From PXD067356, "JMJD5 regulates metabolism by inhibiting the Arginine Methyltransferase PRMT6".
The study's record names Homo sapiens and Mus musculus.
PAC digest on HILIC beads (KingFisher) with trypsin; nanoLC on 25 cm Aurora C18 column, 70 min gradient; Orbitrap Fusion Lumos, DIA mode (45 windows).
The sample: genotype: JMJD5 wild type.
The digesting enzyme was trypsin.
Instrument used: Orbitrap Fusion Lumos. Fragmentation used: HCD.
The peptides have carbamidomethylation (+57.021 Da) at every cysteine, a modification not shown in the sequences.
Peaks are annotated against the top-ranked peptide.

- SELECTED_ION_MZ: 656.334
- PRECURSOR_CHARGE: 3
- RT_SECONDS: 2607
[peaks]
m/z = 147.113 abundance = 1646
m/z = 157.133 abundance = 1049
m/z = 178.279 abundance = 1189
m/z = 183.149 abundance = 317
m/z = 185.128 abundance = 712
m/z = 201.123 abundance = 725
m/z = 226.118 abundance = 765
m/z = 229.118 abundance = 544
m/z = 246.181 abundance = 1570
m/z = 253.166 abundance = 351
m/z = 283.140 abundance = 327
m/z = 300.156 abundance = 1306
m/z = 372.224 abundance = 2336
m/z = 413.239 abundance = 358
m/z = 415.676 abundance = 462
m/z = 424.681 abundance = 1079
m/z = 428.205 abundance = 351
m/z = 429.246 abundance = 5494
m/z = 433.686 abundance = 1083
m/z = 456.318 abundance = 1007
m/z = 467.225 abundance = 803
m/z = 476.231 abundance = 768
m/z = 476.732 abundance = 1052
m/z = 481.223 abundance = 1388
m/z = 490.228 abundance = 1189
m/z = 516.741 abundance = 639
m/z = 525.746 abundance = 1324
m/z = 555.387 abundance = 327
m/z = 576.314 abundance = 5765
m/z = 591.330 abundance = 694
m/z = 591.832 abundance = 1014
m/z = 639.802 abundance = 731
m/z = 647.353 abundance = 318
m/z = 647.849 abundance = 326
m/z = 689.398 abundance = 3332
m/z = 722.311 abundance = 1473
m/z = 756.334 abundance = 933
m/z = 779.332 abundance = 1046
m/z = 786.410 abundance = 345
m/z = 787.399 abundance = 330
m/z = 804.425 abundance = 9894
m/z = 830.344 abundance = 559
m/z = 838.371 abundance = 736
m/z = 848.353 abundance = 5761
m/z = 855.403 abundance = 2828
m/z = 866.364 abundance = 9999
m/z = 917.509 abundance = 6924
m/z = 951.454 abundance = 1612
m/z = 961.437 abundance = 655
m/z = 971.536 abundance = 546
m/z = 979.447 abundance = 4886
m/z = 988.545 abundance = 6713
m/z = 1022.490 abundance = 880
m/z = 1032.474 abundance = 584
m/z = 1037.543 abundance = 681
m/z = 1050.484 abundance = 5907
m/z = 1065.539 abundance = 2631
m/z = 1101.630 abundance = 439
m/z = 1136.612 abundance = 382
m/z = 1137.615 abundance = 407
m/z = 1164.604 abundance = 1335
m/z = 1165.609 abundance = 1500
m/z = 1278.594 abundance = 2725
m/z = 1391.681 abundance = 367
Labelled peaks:
  147.11 y1
  157.13 internal-IA-28
  185.13 internal-IA
  201.12 internal-SI
  226.12 internal-PQ
  229.12 internal-LD
  283.14 internal-GPQ
  300.16 internal-ALD
  372.22 y3
  413.24 internal-IALD
  424.68 b8-18(2+)
  429.25 y4
  433.69 b8(2+)
  481.22 b9-18(2+)
  490.23 b9(2+)
  516.74 b10-18(2+)
  525.75 b10(2+)
  576.31 y5
  639.80 b12(2+)
  689.40 y6
  722.31 b6
  779.33 b7
  786.41 y7-18
  787.40 y7-17
  804.43 y7
  838.37 a8
  848.35 b8-18
  866.36 b8
  917.51 y8
  951.45 a9
  961.44 b9-18
  979.45 b9
  988.55 y9
  1022.49 a10
  1032.47 b10-18
  1050.48 b10
  1101.63 y10
  1278.59 b12
  1391.68 b13
Top candidate: EARYSDGSIALDIFGPQK - high
Modifications: none
Elemental formula: C87H135N23O29
Theoretical neutral mass: 1965.9796 Da
Cleavages seen: 11 of 17
From protein: Tyrosine-protein phosphatase non-receptor type 13 (PTPN13, Q12923)
Position in protein: 341-358
Species: Homo sapiens